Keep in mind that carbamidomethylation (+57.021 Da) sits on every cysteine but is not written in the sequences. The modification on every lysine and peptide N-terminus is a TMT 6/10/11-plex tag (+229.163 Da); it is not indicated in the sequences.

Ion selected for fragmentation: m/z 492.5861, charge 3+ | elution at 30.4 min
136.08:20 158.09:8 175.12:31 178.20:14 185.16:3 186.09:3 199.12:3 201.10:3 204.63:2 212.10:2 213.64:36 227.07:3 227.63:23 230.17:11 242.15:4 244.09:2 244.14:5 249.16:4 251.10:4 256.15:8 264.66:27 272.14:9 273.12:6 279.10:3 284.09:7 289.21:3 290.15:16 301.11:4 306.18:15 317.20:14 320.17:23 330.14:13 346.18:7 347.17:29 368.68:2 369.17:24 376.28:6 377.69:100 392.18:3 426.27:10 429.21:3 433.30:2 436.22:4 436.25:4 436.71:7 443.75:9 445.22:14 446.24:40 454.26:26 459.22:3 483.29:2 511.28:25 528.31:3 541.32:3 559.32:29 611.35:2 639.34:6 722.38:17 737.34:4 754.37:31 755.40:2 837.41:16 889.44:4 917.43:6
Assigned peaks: 175.12 [y1+] | 290.15 [y2+] | 347.17 [y3+] | 446.24 [y4+] | 559.32 [y5+] | 722.38 [y6+] | 837.41 [y7+] | 317.20 [b1+] | 454.26 [b2+] | 227.63 [b2++] | 511.28 [b3+] | 256.15 [b3++] | 639.34 [b4+] | 320.17 [b4++] | 754.37 [b5+] | 377.69 [b5++] | 917.43 [b6+] | 459.22 [b6++] | 158.09 [y1-NH3+] | 272.14 [y2-H2O+] | 273.12 [y2-NH3+] | 330.14 [y3-NH3+] | 429.21 [y4-NH3+] | 436.25 [b2-H2O+] | 737.34 [b5-NH3+] | 368.68 [b5-H2O++] | 369.17 [b5-NH3++] | 289.21 [a1+] | 426.27 [a2+] | 483.29 [a3+] | 611.35 [a4+] | 889.44 [a6+] | 186.09 [int(GQ)] | 244.09 [int(QD)] | 251.10 [int(DY-CO)] | 279.10 [int(DY)] | 301.11 [int(GQD)] | 392.18 [int(DYL)] | 136.08 [imm. Y] | 230.17 [cleaved tag]
Candidate sequences:
- SHGQDYLVGN(+0.98)R (very strong, 99%)
Modifications: deamidation on N10; Elemental formula: C60[13C]4H99N18[15N]O21; Error: -0.2 ppm; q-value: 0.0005; Residues the ladder does not order: none

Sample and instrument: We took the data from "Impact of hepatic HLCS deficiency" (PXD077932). The specimen is from Mus musculus. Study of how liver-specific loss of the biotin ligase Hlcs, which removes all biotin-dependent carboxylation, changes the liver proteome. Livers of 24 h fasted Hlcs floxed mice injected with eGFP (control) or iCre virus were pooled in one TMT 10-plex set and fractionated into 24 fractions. Experimental condition: run type: fraction series; material: liver; genotype: Hlcs floxed; time: 24 h fasted; tmt mix: eGFP-injected control and iCre-injected Hlcs liver knockout; fraction: 10. The digestion used trypsin. These are HCD spectra acquired on Orbitrap Fusion Lumos.